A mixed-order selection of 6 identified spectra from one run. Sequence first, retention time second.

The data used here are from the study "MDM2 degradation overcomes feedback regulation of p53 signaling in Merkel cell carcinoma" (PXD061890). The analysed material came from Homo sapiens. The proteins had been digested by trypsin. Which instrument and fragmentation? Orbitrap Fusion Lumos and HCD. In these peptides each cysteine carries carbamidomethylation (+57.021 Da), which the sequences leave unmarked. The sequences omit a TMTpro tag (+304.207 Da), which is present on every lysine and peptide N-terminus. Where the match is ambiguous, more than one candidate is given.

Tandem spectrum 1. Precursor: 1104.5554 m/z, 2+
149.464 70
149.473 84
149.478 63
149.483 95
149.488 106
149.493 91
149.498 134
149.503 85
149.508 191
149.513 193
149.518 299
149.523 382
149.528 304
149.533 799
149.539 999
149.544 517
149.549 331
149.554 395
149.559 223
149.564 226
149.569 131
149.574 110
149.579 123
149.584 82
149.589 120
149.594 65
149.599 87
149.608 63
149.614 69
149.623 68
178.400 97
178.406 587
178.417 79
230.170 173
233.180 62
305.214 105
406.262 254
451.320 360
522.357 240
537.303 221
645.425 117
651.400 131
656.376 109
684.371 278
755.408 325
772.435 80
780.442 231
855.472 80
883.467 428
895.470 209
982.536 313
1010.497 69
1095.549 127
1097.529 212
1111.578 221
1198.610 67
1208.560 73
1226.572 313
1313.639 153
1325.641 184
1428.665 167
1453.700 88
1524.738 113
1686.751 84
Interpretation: TMFAQVESDDEEAK [0.99]
What each peak is: whole tag at 305.214 | b1 at 406.262 | y1 at 451.320 | y2 at 522.357 | b2 at 537.303 | y3 at 651.400 | a3 at 656.376 | b3 at 684.371 | b4 at 755.408 | y4 at 780.442 | a5 at 855.472 | b5 at 883.467 | y5 at 895.470 | b6 at 982.536 | y6 at 1010.497 | p-H2O^2 at 1095.549 | y7 at 1097.529 | b7 at 1111.578 | b8 at 1198.610 | y8-H2O at 1208.560 | y8 at 1226.572 | b9 at 1313.639 | y9 at 1325.641 | b10 at 1428.665 | y10 at 1453.700 | y11 at 1524.738 | b12 at 1686.751
Retention time: 41.0 min

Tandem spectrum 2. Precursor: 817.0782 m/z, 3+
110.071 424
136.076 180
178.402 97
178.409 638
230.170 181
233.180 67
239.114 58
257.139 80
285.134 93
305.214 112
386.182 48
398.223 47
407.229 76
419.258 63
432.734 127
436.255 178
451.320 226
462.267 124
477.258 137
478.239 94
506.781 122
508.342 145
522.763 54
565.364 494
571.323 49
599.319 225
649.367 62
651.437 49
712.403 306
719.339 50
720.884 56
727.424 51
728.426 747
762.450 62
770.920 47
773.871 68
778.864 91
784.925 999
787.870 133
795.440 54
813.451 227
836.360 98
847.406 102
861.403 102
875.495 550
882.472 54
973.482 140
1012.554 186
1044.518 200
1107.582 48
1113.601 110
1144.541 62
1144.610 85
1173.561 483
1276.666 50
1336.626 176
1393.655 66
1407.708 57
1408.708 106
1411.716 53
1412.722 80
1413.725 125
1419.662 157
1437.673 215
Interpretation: MYITCAEYTHFYGGK [0.99]
What each peak is: imm(H) at 110.071 | imm(Y) at 136.076 | int(TH) at 239.114 | int(HF-CO) at 257.139 | int(HF) at 285.134 | whole tag at 305.214 | int(THF) at 386.182 | b1 at 436.255 | y1 at 451.320 | y6^2 at 506.781 | y2 at 508.342 | y3 at 565.364 | a2 at 571.323 | b2 at 599.319 | b3 at 712.403 | y4 at 728.426 | b10-H2O^2 at 778.864 | b10^2 at 787.870 | b4-H2O at 795.440 | b4 at 813.451 | b11^2 at 861.403 | y5 at 875.495 | b5 at 973.482 | y6 at 1012.554 | b6 at 1044.518 | y7 at 1113.601 | b7 at 1173.561 | y8 at 1276.666 | b8 at 1336.626 | b9-H2O at 1419.662 | b9 at 1437.673
Retention time: 52.2 min

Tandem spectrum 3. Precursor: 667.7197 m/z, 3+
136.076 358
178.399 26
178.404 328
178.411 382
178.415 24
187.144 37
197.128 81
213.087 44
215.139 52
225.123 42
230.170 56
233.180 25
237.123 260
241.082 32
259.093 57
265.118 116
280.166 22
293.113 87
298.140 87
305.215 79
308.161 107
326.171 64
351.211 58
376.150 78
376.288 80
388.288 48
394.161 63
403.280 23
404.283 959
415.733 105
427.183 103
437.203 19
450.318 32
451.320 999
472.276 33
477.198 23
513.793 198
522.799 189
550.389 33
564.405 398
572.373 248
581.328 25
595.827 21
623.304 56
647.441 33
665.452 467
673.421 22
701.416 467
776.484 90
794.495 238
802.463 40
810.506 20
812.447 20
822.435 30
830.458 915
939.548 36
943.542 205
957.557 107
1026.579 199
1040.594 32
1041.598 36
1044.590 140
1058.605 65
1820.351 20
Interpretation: VPAEEITYETLK [0.99]
What each peak is: imm(Y) at 136.076 | int(IT-CO) at 187.144 | int(IT-H2O) at 197.128 | int(IT) at 215.139 | int(TY-CO) at 237.123 | int(EE-H2O) at 241.082 | int(EE) at 259.093 | int(TY) at 265.118 | int(YE) at 293.113 | int(PAE) at 298.140 | whole tag at 305.215 | int(TYE-H2O) at 376.150 | a1 at 376.288 | int(TYE) at 394.161 | b1 at 404.283 | int(PAEE) at 427.183 | y1 at 451.320 | y2 at 564.405 | b3 at 572.373 | y3-H2O at 647.441 | y3 at 665.452 | a4 at 673.421 | b4 at 701.416 | y4-H2O at 776.484 | y4 at 794.495 | a5 at 802.463 | b5-H2O at 812.447 | b5 at 830.458 | y5-H2O at 939.548 | b6 at 943.542 | y5 at 957.557 | b7-H2O at 1026.579 | y6-H2O at 1040.594 | y6-H2O iso1 at 1041.598 | b7 at 1044.590 | y6 at 1058.605
Retention time: 58.6 min

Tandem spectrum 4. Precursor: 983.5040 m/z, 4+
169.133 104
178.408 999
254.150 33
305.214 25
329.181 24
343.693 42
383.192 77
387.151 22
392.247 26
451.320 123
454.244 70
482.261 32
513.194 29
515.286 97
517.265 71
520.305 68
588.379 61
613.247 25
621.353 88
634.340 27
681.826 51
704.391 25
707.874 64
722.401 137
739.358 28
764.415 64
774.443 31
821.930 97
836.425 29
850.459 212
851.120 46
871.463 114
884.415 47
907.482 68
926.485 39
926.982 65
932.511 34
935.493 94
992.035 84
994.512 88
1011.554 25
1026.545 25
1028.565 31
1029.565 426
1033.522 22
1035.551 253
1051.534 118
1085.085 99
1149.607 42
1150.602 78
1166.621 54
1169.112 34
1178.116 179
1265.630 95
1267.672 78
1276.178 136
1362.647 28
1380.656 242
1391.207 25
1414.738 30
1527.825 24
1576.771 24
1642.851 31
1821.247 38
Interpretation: SQTTQGSGVDDPVGEVSIQVDLFTHPGTGEHK [0.99]
What each peak is: int(PVG) at 254.150 | whole tag at 305.214 | int(SIQ) at 329.181 | int(PVGE) at 383.192 | int(GVDD) at 387.151 | b1 at 392.247 | y1 at 451.320 | int(PVGEV) at 482.261 | y7^2 at 515.286 | b2 at 520.305 | y2 at 588.379 | b3 at 621.353 | y9^2 at 634.340 | b4-H2O at 704.391 | y10^2 at 707.874 | b4 at 722.401 | y11^2 at 764.415 | y4 at 774.443 | y12^2 at 821.930 | b5 at 850.459 | y21^3 at 851.120 | y13^2 at 871.463 | b6 at 907.482 | y14-H2O^2 at 926.485 | y14-NH3^2 at 926.982 | y6 at 932.511 | y14^2 at 935.493 | y15^2 at 992.035 | b7 at 994.512 | y7-H2O at 1011.554 | y16-H2O^2 at 1026.545 | y7 at 1029.565 | b8-H2O at 1033.522 | y16^2 at 1035.551 | b8 at 1051.534 | y17^2 at 1085.085 | y18^2 at 1149.607 | b9 at 1150.602 | y8 at 1166.621 | y19-H2O^2 at 1169.112 | y19^2 at 1178.116 | b10 at 1265.630 | y9 at 1267.672 | y21^2 at 1276.178 | b11-H2O at 1362.647 | b11 at 1380.656 | y23^2 at 1391.207 | y10 at 1414.738 | y11 at 1527.825 | b13 at 1576.771 | y12 at 1642.851
Retention time: 72.4 min

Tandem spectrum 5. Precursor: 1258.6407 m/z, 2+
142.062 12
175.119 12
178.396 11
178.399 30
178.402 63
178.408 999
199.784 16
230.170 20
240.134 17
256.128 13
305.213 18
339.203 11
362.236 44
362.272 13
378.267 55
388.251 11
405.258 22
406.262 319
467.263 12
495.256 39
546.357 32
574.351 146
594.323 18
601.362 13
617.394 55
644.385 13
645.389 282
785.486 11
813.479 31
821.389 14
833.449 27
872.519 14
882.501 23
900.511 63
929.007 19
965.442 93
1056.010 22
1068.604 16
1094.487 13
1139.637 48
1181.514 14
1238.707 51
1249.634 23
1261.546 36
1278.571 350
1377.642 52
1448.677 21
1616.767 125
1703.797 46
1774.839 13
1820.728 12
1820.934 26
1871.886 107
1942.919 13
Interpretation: TPAAPASPAAVPSEGSGGSTTGWR [0.99]
What each peak is: y1 at 175.119 | int(PAA) at 240.134 | int(PAS) at 256.128 | whole tag at 305.213 | int(PAAV) at 339.203 | a1 at 378.267 | b1 at 406.262 | int(PAAPAS) at 495.256 | a3 at 546.357 | b3 at 574.351 | a4 at 617.394 | b4 at 645.389 | a6 at 785.486 | b6 at 813.479 | y8 at 821.389 | a7 at 872.519 | b7-H2O at 882.501 | b7 at 900.511 | y10 at 965.442 | y23^2 at 1056.010 | b9 at 1068.604 | y11 at 1094.487 | b10 at 1139.637 | y12 at 1181.514 | b11 at 1238.707 | p-H2O^2 at 1249.634 | y13-NH3 at 1261.546 | y13 at 1278.571 | y14 at 1377.642 | y15 at 1448.677 | y17 at 1616.767 | y18 at 1703.797 | y19 at 1774.839 | y20 at 1871.886 | y21 at 1942.919
Retention time: 29.6 min

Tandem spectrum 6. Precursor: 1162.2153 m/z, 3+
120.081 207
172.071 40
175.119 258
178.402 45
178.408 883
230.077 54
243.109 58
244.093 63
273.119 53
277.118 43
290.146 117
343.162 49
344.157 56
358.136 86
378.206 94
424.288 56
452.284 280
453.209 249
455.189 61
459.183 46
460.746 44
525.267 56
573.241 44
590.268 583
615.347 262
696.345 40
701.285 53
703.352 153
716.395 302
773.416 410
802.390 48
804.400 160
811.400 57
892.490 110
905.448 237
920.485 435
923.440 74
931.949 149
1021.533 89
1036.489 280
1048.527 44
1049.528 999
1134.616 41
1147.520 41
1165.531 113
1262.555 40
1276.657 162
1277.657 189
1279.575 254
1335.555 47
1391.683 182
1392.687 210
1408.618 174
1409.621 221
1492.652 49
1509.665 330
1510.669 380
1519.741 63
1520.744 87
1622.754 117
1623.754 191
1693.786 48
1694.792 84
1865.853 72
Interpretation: FYTGFEINDQTGNALTENEMTTIHYDR [0.99]
What each peak is: imm(F) at 120.081 | int(GN) at 172.071 | y1 at 175.119 | int(ND) at 230.077 | int(GNA) at 243.109 | int(DQ) at 244.093 | y2-NH3 at 273.119 | int(FE) at 277.118 | y2 at 290.146 | int(IND) at 343.162 | int(TGNA) at 344.157 | int(NDQ) at 358.136 | a1 at 424.288 | b1 at 452.284 | y3 at 453.209 | int(NDQT) at 459.183 | y4-NH3 at 573.241 | y4 at 590.268 | b2 at 615.347 | y5 at 703.352 | b3 at 716.395 | b4 at 773.416 | y6 at 804.400 | a5 at 892.490 | y7 at 905.448 | b5 at 920.485 | a6 at 1021.533 | y8 at 1036.489 | b6 at 1049.528 | y9-H2O at 1147.520 | y9 at 1165.531 | y10-NH3 at 1262.555 | b8 at 1276.657 | b8 iso1 at 1277.657 | y10 at 1279.575 | b9 at 1391.683 | b9 iso1 at 1392.687 | y11 at 1408.618 | y11 iso1 at 1409.621 | y12-NH3 at 1492.652 | y12 at 1509.665 | y12 iso1 at 1510.669 | b10 at 1519.741 | b10 iso1 at 1520.744 | y13 at 1622.754 | y13 iso1 at 1623.754 | y14 at 1693.786 | y14 iso1 at 1694.792
Retention time: 72.1 min